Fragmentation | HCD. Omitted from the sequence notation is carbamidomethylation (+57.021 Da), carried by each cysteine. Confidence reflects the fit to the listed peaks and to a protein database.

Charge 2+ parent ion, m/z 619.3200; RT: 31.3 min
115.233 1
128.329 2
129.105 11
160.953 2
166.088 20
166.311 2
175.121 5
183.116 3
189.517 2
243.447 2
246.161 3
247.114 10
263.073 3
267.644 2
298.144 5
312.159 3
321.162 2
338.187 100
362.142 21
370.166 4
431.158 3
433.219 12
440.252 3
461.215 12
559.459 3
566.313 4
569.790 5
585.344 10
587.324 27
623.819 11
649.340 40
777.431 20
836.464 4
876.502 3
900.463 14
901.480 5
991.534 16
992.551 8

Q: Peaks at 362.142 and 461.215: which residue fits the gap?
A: Delta = 99.073; match: valine (V) (residue mass 99.068).

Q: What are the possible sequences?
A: VM[+15.9949]DVKPVDYR
Probability: 0.99
Next best: none

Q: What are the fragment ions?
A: 175.12 [y1], 338.19 [y2], 649.34 [y5], 777.43 [y6], 876.50 [y7], 991.53 [y8], 569.79 [y9++], 247.11 [b2], 362.14 [b3], 461.22 [b4], 900.46 [b8], 321.16 [y2-NH3], 183.12 [b2-CH4SO], 298.14 [b3-CH4SO], 836.46 [b8-CH4SO], 433.22 [a4], 587.32 [parent-CH4SO++], 263.07 [int. M[+15.9949]D], 312.16 [int. PVD]

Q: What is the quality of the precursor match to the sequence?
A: m/z (calc) = 619.3159; error = +6.6 ppm.

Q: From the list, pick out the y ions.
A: y1, y2, y5, y6, y7, y8 and y9.

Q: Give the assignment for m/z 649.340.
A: The signal at m/z 649.340 is annotated y5: the last 5 residues (PVDYR), charge 1+.

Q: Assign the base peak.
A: You are looking at y2 at m/z 338.187, which corresponds to the last 2 residues (YR), charge 1+.